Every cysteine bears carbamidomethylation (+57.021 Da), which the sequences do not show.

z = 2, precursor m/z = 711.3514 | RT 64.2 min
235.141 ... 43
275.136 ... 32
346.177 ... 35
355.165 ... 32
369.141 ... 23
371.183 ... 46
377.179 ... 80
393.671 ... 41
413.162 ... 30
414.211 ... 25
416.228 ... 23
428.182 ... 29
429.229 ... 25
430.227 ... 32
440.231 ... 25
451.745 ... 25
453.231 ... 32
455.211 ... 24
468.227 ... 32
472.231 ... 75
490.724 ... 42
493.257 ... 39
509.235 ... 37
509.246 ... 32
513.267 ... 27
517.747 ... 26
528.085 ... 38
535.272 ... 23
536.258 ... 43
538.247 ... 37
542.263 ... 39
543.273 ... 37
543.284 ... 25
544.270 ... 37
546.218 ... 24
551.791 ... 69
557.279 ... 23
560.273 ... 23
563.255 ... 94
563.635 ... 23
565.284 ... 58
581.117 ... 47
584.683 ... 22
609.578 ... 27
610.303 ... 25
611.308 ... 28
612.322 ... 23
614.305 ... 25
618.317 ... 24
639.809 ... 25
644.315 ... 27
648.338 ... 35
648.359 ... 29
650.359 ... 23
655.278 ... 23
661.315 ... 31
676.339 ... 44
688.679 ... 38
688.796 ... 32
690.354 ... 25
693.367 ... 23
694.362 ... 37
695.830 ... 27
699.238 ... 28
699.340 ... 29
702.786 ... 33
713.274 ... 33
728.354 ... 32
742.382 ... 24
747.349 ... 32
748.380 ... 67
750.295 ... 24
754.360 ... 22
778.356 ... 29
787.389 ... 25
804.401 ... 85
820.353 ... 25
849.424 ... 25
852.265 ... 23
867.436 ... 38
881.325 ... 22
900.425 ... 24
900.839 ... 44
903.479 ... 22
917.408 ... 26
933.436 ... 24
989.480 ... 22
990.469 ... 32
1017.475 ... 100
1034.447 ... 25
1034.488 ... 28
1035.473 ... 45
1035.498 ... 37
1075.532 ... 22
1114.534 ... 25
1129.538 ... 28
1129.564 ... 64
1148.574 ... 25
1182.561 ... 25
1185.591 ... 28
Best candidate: YVNWIQQ[+0.9840]TIAAN
Match probability: 95%
Precursor mass error: -7.3 ppm
Measured neutral mass: 1420.688 Da
Order not fixed by the main ion series: Y1-N3, A10-N12
Fragment matches:
m/z 235.141: a2
m/z 275.136: y3
m/z 371.183: y4-NH3
m/z 377.179: b3
m/z 472.231: y5-NH3
m/z 563.255: b4
m/z 618.317: y6
m/z 676.339: b5
m/z 728.354: y7-H2O
m/z 787.389: b6-NH3
m/z 804.401: b6
m/z 933.436: b7
m/z 1017.475: b8-NH3
m/z 1034.488: b8
m/z 1129.564: b9-H2O

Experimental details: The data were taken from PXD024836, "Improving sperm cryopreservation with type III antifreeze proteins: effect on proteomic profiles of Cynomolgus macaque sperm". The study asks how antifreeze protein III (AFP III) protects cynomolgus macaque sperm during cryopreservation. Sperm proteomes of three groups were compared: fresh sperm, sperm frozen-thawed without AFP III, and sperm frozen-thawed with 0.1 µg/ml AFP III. Recorded for this sample: organism: Macaca fascicularis; material: sperm. The peptides result from digestion with trypsin. The data come from timsTOF Pro.